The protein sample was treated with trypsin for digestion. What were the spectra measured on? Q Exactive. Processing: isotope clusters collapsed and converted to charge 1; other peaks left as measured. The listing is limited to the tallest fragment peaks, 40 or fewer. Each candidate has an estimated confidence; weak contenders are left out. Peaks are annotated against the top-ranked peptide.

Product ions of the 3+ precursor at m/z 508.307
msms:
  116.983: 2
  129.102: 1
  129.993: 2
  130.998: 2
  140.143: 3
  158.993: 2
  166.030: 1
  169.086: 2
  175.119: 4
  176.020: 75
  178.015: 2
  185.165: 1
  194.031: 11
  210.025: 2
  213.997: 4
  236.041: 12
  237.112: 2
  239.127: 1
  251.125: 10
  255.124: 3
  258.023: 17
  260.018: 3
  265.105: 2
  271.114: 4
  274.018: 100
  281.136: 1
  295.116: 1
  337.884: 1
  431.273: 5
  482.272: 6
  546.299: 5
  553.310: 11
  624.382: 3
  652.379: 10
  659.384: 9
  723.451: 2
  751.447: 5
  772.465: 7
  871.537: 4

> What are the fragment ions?
175.119 -> y1 +R | 431.273 -> y3 +QK | 546.299 -> y4 +D | 659.384 -> y5 +I | 772.465 -> y6 +I | 871.537 -> y7 +V | 482.272 -> b4 | 553.310 -> b5 +A | 652.379 -> b6 +V | 751.447 -> b7 +V | 624.382 -> a6 | 723.451 -> a7

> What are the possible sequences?
RLPDAVVIIDQKR
Posterior probability: 99%

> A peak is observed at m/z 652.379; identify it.
You are looking at b6 at m/z 652.379, which corresponds to the first 6 residues (RLPDAV), charge 1+.

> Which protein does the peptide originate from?
Small ribosomal subunit protein uS2 (rpsB, Q31K59), residues 156 to 168 (not unique: other genes encoding it, 1).

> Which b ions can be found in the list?
b4, b5, b6 and b7.